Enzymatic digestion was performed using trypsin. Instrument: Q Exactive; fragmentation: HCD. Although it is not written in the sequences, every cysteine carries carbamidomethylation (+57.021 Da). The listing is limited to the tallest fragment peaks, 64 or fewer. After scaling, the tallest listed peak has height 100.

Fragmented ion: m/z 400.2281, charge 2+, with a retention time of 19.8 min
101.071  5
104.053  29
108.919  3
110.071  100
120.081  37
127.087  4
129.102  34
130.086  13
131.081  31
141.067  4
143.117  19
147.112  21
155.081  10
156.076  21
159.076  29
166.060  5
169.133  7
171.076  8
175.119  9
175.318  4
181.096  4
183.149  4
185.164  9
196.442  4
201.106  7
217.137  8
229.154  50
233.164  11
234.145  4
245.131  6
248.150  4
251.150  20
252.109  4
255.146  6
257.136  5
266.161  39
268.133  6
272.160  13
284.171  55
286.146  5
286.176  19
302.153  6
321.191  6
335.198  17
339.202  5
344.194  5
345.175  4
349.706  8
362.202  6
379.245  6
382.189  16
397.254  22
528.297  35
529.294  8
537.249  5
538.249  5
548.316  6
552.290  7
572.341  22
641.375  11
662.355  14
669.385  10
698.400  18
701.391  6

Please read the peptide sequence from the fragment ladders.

For the precursor at m/z 400.2281 in charge state 2+, the neutral mass is 798.442 Da.

y-ion ladder, read starting at the C-terminus, from H2O plus a proton (19.018):
y1 147.112: +128.094 = K
y2 284.171: +137.059 = H
y3 397.254: +113.083 = L/I
y4 528.297: +131.043 = M
y5 641.375: +113.078 = L/I
y6 698.400: +57.025 = G
Whole peptide (MH+) minus the last y ion: 101.05 = T

b series, reading in from the N-terminus, initial value a proton (1.007):
b2 159.076: +158.069 = perhaps A + S, or G + T (order unknown)
b3 272.160: +113.084 = L/I

The matched peptide is TGIMIHK, calculated mass 798.442 Da. Caveat: nothing in these steps tells L from I.

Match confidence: confident
Peak annotations:
mz,ion
147.112,y1
284.171,y2
397.254,y3
528.297,y4
641.375,y5
321.191,y5^2
698.400,y6
349.706,y6^2
159.076,b2
272.160,b3
129.102,y1-H2O
130.086,y1-NH3
266.161,y2-H2O
379.245,y3-H2O
141.067,b2-H2O
131.081,a2
217.137,int. IM-CO
245.131,int. IM
251.150,int. IH
302.153,int. GIM
382.189,int. MIH
104.053,imm. M
110.071,imm. H